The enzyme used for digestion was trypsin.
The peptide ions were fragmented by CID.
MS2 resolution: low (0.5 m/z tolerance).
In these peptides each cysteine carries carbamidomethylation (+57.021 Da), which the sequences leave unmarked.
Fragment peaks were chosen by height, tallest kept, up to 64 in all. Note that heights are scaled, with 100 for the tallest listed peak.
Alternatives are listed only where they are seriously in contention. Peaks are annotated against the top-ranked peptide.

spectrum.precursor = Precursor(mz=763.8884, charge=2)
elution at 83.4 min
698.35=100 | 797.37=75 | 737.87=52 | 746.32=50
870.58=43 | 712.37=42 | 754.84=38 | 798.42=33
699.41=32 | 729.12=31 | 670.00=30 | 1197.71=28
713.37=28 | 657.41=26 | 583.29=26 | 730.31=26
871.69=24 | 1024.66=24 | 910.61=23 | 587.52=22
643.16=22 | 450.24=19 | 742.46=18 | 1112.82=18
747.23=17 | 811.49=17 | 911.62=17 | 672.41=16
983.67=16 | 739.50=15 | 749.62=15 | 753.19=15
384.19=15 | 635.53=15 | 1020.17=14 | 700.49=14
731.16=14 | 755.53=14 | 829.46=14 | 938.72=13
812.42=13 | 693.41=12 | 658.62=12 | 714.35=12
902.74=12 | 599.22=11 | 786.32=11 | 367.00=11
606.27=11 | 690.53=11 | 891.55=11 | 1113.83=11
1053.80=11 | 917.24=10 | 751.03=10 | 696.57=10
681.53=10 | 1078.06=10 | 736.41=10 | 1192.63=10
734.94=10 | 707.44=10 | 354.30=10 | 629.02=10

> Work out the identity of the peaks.
m/z 384.19: y3 +QAR(+10)
m/z 583.29: y5 +AQ
m/z 698.35: y6 +D
m/z 797.37: y7 +V
m/z 910.61: y8 +L
m/z 1024.66: y9 +N
m/z 829.46: b7
m/z 599.22: b5-H2O
m/z 712.37: b6-H2O
m/z 754.84: p-H2O(2+)
m/z 699.41: y6 isotope
m/z 798.42: y7 isotope
m/z 911.62: y8 isotope

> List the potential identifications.
EIEMNLVDAQQAR(+10)
Conf.: 90%

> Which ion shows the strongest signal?
At m/z 698.35 the ion is y6, which denotes the last 6 residues (DAQQAR), charge 1+.

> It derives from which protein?
DNA topoisomerase 1 (topA, Q06AK7), residues 127 to 139 (other genes whose proteins hold it: 2).